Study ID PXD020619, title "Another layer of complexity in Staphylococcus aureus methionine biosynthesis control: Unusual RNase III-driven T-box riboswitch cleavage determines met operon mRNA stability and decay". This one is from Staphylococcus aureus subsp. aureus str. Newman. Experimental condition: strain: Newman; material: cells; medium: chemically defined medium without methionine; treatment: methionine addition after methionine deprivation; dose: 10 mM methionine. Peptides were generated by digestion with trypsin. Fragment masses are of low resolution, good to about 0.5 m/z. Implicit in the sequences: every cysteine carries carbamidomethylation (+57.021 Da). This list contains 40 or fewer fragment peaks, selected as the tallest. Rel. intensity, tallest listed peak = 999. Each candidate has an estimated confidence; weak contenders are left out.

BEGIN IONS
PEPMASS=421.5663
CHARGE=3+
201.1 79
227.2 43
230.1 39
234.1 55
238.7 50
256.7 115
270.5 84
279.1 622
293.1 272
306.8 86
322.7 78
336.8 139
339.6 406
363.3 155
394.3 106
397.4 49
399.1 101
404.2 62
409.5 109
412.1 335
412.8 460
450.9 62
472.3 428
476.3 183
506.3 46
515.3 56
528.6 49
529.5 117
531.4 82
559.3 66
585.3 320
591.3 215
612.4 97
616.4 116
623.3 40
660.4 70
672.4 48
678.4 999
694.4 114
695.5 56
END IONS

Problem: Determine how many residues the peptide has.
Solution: Residue count: 11.

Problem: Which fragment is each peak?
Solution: 234.1 [y2 +SK], 363.3 [y3 +E], 476.3 [y4 +I], 238.7 [y4++], 591.3 [y5 +D], 678.4 [y6 +S], 339.6 [y6++], 230.1 [b2 +TK], 472.3 [b4 +EI], 585.3 [b5 +I], 293.1 [b5++], 672.4 [b6 +S], 336.8 [b6++], 394.3 [b7++ +D], 450.9 [b8++ +I], 515.3 [b9++ +E], 506.3 [b9-H2O++]

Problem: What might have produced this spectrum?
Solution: TKEIISDIESK
Est. probability: 99%
Other contenders: none found

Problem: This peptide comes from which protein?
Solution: Uncharacterized protein (NWMN_1861, A0A0H3K9B0), residues 45 to 55.

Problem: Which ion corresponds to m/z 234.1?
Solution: Identity of m/z 234.1: y2 - the last 2 residues (SK), charge 1+.